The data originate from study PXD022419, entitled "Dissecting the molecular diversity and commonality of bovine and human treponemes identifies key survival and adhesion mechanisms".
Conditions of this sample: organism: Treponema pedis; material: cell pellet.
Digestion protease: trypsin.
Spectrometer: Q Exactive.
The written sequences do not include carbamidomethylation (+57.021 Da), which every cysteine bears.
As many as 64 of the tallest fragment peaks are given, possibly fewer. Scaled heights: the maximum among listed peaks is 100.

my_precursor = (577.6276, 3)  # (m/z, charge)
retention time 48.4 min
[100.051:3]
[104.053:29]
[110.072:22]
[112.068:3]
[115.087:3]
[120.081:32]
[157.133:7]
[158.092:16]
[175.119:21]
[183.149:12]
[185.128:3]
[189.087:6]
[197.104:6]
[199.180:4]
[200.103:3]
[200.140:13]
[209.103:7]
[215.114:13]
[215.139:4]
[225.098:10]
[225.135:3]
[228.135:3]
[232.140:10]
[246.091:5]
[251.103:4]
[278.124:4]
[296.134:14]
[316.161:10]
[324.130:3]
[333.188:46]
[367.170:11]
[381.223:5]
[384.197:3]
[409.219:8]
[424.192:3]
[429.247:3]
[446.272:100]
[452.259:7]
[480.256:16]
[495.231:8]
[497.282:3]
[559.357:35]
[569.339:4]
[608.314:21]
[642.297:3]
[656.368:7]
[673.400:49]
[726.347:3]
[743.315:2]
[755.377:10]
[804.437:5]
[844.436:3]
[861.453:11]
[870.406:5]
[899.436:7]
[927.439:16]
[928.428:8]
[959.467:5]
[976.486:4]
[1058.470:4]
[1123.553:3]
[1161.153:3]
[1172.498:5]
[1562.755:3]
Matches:
1. IASHAQFN(deam)GMNLLTGR (prob. 0.50)
2. IASHAQFN(deam)GMNILTGR (prob. 0.50)
The sequence fits with Ile and with Leu.
Labelled peaks, taking the likeliest candidate:
175.119,y1
232.140,y2
333.188,y3
446.272,y4
559.357,y5
673.400,y6
804.437,y7
861.453,y8
976.486,y9
1123.553,y10
185.128,b2
409.219,b4
480.256,b5
608.314,b6
755.377,b7
870.406,b8
927.439,b9
1058.470,b10
1172.498,b11
158.092,y1-17
215.114,y2-17
316.161,y3-17
429.247,y4-17
656.368,y6-17
844.436,y8-17
959.467,y9-17
157.133,a2
381.223,a4
452.259,a5
899.436,a9
197.104,int(SH-28)
200.103,int(AQ)
200.140,int(NL-28)
209.103,int(HA)
215.139,int(LT)
225.098,int(SH)
228.135,int(NL)
246.091,int(MN)
278.124,int(ASH-18)
296.134,int(ASH)
367.170,int(ASHA)
424.192,int(SHAQ)
104.053,immonium M
110.072,immonium H
120.081,immonium F